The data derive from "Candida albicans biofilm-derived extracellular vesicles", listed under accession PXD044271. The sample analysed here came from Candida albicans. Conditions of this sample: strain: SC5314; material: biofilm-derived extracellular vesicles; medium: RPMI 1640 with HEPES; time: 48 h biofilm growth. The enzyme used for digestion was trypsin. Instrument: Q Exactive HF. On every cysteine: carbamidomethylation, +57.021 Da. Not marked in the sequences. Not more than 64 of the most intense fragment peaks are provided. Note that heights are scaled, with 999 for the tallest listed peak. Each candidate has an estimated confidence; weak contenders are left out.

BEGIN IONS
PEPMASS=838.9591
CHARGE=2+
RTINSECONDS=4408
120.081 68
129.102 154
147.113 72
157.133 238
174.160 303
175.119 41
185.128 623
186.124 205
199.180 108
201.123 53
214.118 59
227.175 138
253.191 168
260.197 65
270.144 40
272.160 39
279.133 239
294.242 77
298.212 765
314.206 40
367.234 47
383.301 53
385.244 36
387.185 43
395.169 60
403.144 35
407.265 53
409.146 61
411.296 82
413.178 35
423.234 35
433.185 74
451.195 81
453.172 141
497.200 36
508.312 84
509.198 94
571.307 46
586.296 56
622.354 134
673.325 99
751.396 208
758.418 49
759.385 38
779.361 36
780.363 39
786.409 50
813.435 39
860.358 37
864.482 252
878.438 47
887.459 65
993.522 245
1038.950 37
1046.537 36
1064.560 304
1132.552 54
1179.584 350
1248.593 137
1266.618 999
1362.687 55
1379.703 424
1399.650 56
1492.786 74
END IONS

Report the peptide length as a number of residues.
The peptide has 15 residues.

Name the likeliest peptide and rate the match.
#1 ALLLSDAELENTFIK	99%

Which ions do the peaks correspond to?
120.081 → F immonium
129.102 → y1-H2O
147.113 → y1
157.133 → a2
185.128 → b2
199.180 → int. LL-CO
201.123 → int. LS
227.175 → int. LL
260.197 → y2
298.212 → b3
314.206 → int. LLS
383.301 → a4
387.185 → int. LSDA
403.144 → int. SDAE
407.265 → y3
411.296 → b4
508.312 → y4
622.354 → y5
751.396 → y6
813.435 → b8
864.482 → y7
993.522 → y8
1064.560 → y9
1179.584 → y10
1266.618 → y11
1362.687 → y12-NH3
1379.703 → y12
1492.786 → y13

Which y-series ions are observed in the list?
y1, y2, y3, y4, y5, y6, y7, y8, y9, y10, y11, y12 and y13.